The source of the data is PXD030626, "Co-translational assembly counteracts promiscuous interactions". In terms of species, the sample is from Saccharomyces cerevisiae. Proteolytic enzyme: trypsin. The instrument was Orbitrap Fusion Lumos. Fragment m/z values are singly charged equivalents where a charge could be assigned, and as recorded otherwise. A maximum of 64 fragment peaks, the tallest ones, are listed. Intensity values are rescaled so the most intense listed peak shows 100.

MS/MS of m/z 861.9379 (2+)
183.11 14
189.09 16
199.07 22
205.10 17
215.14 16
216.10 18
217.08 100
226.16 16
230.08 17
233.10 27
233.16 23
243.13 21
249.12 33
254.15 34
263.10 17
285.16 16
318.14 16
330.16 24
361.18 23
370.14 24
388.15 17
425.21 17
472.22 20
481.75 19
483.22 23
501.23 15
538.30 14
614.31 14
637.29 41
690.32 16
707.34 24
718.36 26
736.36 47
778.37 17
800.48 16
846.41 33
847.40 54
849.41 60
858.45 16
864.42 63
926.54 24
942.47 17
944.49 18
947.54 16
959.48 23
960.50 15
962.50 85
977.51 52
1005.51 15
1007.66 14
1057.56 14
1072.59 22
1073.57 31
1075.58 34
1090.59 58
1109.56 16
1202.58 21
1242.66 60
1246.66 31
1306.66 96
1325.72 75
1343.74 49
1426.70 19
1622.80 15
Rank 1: TMLAPM[Oxidation]DFAIVVGWR (0.90)
Mods: oxidation on M6 | Molecular formula: C79H123N19O20S2 | Calculated monoisotopic mass: 1721.8633 Da | Mass error: -1.2 ppm | Intensity explained: 12% | Bonds covered: 4 of 14 | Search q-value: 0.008 | Taxon: Saccharomyces cerevisiae | Residues whose order the peaks leave open: T1-M2, L3-A4, P5-D7, A9-R15
Assigned peaks:
183.11 14 n/a
189.09 16 n/a
199.07 22 n/a
205.10 17 a2
215.14 16 n/a
216.10 18 n/a
217.08 100 n/a
226.16 16 n/a
230.08 17 n/a
233.10 27 b2
233.16 23 n/a
243.13 21 n/a
249.12 33 n/a
254.15 34 n/a
263.10 17 n/a
285.16 16 n/a
318.14 16 n/a
330.16 24 n/a
361.18 23 n/a
370.14 24 n/a
388.15 17 n/a
425.21 17 n/a
472.22 20 n/a
481.75 19 n/a
483.22 23 n/a
501.23 15 n/a
538.30 14 n/a
614.31 14 n/a
637.29 41 n/a
690.32 16 n/a
707.34 24 n/a
718.36 26 n/a
736.36 47 n/a
778.37 17 n/a
800.48 16 y7
846.41 33 n/a
847.40 54 n/a
849.41 60 n/a
858.45 16 n/a
864.42 63 n/a
926.54 24 n/a
942.47 17 n/a
944.49 18 n/a
947.54 16 y8
959.48 23 n/a
960.50 15 n/a
962.50 85 n/a
977.51 52 n/a
1005.51 15 n/a
1007.66 14 n/a
1057.56 14 n/a
1072.59 22 n/a
1073.57 31 n/a
1075.58 34 n/a
1090.59 58 n/a
1109.56 16 n/a
1202.58 21 n/a
1242.66 60 y11-CH4SO
1246.66 31 n/a
1306.66 96 y11
1325.72 75 n/a
1343.74 49 n/a
1426.70 19 n/a
1622.80 15 n/a